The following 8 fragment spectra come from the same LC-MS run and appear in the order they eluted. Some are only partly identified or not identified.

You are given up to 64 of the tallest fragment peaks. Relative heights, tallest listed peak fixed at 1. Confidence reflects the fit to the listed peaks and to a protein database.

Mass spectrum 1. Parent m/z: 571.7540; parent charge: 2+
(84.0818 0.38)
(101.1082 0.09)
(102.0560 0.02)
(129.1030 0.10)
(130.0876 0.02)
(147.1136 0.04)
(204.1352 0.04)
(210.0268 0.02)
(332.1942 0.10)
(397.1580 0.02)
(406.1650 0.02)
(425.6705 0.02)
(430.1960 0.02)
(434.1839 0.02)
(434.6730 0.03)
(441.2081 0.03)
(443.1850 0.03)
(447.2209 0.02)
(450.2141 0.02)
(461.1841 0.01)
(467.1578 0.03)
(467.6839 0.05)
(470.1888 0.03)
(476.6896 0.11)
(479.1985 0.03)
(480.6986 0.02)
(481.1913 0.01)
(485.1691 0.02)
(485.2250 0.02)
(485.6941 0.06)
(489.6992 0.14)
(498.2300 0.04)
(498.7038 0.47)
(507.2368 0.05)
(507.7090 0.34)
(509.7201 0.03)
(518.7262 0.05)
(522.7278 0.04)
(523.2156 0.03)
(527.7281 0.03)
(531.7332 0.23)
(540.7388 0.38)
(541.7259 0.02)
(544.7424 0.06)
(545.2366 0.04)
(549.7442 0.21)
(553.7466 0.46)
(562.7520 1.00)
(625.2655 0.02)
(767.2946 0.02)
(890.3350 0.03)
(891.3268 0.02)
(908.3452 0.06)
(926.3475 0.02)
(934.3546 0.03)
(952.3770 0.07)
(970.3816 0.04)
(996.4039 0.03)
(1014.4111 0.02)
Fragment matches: 147.1136 y1; 204.1352 y2; 332.1942 y4; 485.1691 y5; 450.2141 y9^2; 507.2368 y10^2; 996.4039 b10; 129.1030 y1-H2O; 130.0876 y1-NH3; 467.1578 y5-H2O; 441.2081 y9-H2O^2; 498.2300 y10-H2O^2; 102.0560 a1; 562.7520 p-H2O^2; 84.0818 K-NH3 immonium; 101.1082 K immonium
Rank 1: ENTTIVDGAGK with a calcium ion in place of two protons (+37.947 Da) (unlocalised)
Estimated probability: 0.45
Precursor neutral mass: 1141.493 Da

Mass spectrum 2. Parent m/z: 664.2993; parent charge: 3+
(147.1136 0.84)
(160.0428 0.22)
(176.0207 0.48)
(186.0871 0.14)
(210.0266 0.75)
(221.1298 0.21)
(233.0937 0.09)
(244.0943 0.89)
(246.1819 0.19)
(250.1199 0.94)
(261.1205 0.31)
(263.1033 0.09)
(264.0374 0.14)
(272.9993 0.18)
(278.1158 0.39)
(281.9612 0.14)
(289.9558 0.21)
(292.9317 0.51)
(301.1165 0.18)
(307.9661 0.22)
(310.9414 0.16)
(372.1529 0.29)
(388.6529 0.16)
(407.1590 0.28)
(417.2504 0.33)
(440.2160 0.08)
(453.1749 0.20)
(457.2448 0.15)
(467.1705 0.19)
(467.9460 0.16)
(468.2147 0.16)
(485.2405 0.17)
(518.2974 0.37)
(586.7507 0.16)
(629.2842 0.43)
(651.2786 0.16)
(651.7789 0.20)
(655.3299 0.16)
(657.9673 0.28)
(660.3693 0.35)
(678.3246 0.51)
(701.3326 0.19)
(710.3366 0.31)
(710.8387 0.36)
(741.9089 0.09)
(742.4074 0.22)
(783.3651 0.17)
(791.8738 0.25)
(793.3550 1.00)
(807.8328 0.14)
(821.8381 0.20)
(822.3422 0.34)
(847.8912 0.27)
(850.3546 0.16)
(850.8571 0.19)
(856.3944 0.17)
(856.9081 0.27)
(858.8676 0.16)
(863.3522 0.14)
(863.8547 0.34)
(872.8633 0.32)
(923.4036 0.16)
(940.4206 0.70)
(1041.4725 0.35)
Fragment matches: 147.1136 y1; 246.1819 y2; 417.2504 y4; 518.2974 y5; 678.3246 y6; 793.3550 y7; 940.4206 y8; 1041.4725 y9; 244.0943 b3; 372.1529 b4; 485.2405 b5; 923.4036 y8-NH3; 651.2786 y11-H2O^2; 651.7789 y11-NH3^2; 468.2147 b5-NH3; 457.2448 a5; 186.0871 int GGA; 301.1165 int GGAD; 407.1590 int GADY
Rank 1: GADQIGGADYTFDC[Carbamidomethyl]TGNVK at M+2
Estimated probability: 0.90
Theoretical neutral mass: 1987.8582 Da
Precursor neutral mass: 1989.876 Da (M+2 peak)

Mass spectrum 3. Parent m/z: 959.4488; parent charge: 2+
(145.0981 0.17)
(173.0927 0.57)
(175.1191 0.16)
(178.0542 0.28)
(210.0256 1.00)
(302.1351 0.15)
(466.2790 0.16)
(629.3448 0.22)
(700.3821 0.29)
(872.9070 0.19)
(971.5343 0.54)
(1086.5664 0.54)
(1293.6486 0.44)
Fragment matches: 175.1191 y1; 466.2790 y3; 629.3448 y4; 700.3821 y5; 971.5343 y8; 1086.5664 y9; 872.9070 y15^2; 173.0927 b2; 302.1351 b3; 145.0981 a2
Rank 1: TAEADDDLDSAIAYYKR at M+1
Estimated probability: 0.99
Theoretical neutral mass: 1915.8800 Da
Precursor neutral mass: 1916.883 Da (M+1 peak)

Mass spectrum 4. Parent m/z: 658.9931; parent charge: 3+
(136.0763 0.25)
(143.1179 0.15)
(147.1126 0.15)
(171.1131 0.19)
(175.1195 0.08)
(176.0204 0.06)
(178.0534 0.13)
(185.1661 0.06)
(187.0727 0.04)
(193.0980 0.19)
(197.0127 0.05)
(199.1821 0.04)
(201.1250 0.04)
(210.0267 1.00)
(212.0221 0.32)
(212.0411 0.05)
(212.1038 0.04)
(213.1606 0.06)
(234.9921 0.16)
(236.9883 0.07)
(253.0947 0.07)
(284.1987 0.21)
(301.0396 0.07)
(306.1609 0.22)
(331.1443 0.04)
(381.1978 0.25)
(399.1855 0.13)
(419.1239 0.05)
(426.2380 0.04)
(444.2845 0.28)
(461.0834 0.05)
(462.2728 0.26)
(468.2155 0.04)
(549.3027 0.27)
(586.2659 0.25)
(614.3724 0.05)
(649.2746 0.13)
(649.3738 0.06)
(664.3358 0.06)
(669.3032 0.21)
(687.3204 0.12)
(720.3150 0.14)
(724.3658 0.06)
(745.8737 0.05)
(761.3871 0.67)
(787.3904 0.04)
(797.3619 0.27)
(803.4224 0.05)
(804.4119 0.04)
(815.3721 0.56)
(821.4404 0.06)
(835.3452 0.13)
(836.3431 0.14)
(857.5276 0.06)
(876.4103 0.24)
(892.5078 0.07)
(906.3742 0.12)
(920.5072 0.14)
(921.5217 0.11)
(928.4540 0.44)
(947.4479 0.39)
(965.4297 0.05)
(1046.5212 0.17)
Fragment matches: 147.1126 y1; 462.2728 y4; 549.3027 y5; 664.3358 y6; 761.3871 y7; 381.1978 y7^2; 876.4103 y8; 947.4479 y9; 1046.5212 y10; 253.0947 b2; 586.2659 b5; 687.3204 b6; 815.3721 b7; 928.4540 b8; 669.3032 b6-H2O; 797.3619 b7-H2O; 399.1855 b7-H2O^2; 143.1179 int GL-CO; 171.1131 int GL; 185.1661 int IV-CO; 187.0727 int AD; 213.1606 int IV; 284.1987 int IVA; 136.0763 Y immonium
Rank 1: DHYGLTQIVADPDSPAFK at M+1
Estimated probability: 0.99
Theoretical neutral mass: 1972.9531 Da
Precursor neutral mass: 1973.957 Da (M+1 peak)

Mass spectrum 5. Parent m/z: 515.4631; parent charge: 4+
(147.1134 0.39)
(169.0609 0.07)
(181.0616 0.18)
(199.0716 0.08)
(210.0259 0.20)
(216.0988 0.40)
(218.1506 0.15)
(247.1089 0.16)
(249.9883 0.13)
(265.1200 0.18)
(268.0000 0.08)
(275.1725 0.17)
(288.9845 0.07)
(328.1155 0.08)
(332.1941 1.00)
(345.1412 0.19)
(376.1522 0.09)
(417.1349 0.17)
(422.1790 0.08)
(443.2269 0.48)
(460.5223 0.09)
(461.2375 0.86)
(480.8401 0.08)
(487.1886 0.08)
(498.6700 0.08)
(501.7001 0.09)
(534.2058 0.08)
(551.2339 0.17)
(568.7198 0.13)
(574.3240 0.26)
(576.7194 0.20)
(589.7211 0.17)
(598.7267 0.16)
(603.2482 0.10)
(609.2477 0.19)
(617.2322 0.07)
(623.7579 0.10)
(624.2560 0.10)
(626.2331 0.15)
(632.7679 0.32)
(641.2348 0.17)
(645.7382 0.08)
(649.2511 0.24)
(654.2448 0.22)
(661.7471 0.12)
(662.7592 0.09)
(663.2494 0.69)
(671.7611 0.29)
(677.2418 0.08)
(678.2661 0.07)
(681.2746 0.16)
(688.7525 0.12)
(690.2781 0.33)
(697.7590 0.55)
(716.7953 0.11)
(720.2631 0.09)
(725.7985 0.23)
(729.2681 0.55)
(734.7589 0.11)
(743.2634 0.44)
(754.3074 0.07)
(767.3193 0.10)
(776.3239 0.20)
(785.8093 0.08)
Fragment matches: none made
Rank 1: no confident match
Precursor neutral mass: 2057.823 Da

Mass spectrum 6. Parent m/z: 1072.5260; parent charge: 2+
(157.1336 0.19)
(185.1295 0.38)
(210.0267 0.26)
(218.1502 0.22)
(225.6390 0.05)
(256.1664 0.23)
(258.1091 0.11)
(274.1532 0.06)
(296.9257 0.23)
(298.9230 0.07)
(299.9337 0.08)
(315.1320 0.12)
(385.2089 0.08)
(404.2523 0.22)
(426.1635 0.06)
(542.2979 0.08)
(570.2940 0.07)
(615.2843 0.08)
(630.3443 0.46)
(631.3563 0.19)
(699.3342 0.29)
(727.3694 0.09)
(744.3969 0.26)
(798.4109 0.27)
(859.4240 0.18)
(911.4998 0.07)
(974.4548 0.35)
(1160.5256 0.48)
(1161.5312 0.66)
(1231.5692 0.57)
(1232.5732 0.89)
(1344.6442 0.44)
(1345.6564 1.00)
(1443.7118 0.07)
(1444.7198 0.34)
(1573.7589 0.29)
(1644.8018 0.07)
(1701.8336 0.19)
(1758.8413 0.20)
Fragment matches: 218.1502 y2; 404.2523 y4; 630.3443 y6; 744.3969 y7; 859.4240 y8; 974.4548 y9; 1160.5256 y10; 1231.5692 y11; 1344.6442 y12; 1443.7118 y13; 185.1295 b2; 256.1664 b3; 385.2089 b4; 570.2940 b7; 699.3342 b8; 798.4109 b9; 911.4998 b10; 727.3694 y7-NH3; 157.1336 a2; 542.2979 a7; 258.1091 int AEG; 315.1320 int AEGG; 1161.5312 y10 13C; 1232.5732 y11 13C; 1345.6564 y12 13C; 1444.7198 y13 13C
Rank 1: ALAEGGAEVLAWDDNPESVAK at M+2
Estimated probability: 0.99
Theoretical neutral mass: 2141.0277 Da
Precursor neutral mass: 2143.037 Da (M+2 peak)

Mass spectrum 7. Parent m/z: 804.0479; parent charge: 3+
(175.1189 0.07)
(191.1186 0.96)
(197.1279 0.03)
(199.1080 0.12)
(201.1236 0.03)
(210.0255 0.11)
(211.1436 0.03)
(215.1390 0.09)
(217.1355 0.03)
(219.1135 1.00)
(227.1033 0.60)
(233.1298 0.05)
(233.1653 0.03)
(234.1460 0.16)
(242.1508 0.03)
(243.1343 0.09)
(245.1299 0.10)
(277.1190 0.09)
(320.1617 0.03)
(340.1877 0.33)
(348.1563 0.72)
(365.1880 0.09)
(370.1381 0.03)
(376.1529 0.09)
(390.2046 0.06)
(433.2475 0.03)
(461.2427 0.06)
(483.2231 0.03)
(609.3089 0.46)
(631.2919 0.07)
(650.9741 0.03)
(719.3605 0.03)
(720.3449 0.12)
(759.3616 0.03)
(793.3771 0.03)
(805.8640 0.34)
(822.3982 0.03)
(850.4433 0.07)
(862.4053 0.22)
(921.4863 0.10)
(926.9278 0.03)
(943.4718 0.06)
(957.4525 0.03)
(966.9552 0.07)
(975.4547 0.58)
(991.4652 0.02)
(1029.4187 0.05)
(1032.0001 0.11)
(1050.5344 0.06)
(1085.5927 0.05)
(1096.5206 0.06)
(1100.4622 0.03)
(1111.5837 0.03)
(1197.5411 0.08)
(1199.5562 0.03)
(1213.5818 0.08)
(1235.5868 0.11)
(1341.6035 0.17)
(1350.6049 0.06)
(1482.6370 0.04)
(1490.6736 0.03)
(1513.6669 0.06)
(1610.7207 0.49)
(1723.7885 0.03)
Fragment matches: 234.1460 y2; 365.1880 y3; 609.3089 y5; 850.4433 y7; 921.4863 y8; 1050.5344 y9; 1213.5818 y10; 1350.6049 y11; 1513.6669 y12; 1610.7207 y13; 805.8640 y13^2; 1723.7885 y14; 862.4053 y14^2; 926.9278 y15^2; 975.4547 y16^2; 1032.0001 y17^2; 1096.5206 y18^2; 219.1135 b2; 348.1563 b3; 461.2427 b4; 1197.5411 b10; 719.3605 y6-H2O; 720.3449 y6-NH3; 191.1186 a2; 320.1617 a3; 433.2475 a4; 199.1080 int PE-CO; 211.1436 int LP; 215.1390 int EL-CO; 217.1355 int PF-CO; 227.1033 int PE; 242.1508 int LQ; 243.1343 int EL; 245.1299 int PF; 277.1190 int FE; 340.1877 int ELP; 390.2046 int FEL
Rank 1: AFELPELPYDYEALQPFMSK with a sodium ion in place of a proton (+21.982 Da); the site is not settled
Estimated probability: 0.90
Precursor neutral mass: 2409.122 Da

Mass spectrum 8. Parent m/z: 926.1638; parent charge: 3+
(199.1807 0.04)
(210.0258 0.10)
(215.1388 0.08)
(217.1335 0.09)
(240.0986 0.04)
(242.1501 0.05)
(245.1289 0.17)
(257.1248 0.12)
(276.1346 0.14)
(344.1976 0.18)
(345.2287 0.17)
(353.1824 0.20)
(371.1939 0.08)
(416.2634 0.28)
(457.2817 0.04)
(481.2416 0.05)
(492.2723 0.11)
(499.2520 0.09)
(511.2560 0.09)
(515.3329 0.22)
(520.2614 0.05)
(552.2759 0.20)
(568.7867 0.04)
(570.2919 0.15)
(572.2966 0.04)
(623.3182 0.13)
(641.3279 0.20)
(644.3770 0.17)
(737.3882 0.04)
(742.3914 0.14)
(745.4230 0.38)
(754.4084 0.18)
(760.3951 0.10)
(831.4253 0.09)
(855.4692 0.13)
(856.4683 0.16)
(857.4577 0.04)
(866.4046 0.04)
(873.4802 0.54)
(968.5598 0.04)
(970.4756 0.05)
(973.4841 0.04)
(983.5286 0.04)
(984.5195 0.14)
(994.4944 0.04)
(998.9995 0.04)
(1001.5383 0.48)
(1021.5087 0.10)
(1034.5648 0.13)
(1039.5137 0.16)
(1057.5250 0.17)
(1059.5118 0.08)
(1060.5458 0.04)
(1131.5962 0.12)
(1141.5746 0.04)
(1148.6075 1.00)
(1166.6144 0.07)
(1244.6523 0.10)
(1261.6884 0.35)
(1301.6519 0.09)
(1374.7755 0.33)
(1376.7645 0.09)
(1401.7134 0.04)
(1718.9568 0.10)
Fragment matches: 345.2287 y3; 416.2634 y4; 515.3329 y5; 644.3770 y6; 745.4230 y7; 873.4802 y8; 1001.5383 y9; 1148.6075 y10; 1261.6884 y11; 1374.7755 y12; 371.1939 b3; 499.2520 b4; 570.2919 b5; 641.3279 b6; 754.4084 b7; 970.4756 b9; 1057.5250 b10; 1301.6519 b12; 855.4692 y8-H2O; 856.4683 y8-NH3; 983.5286 y9-H2O; 984.5195 y9-NH3; 492.2723 y9-H2O^2; 1131.5962 y10-NH3; 1244.6523 y11-NH3; 353.1824 b3-H2O; 481.2416 b4-H2O; 552.2759 b5-H2O; 623.3182 b6-H2O; 737.3882 b7-NH3; 1039.5137 b10-H2O; 215.1388 a2; 217.1335 int PF-CO; 242.1501 int LQ; 245.1289 int PF; 257.1248 int QQ; 276.1346 int FQ; 344.1976 int PFV; 457.2817 int PFVL
Rank 1: ELQQAALDTSPFVLIFQQTEVAGLR at M+2
Estimated probability: 0.99
Theoretical neutral mass: 2773.4650 Da
Precursor neutral mass: 2775.470 Da (M+2 peak)

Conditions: enzyme=trypsin. Mass spectrometer: Q Exactive.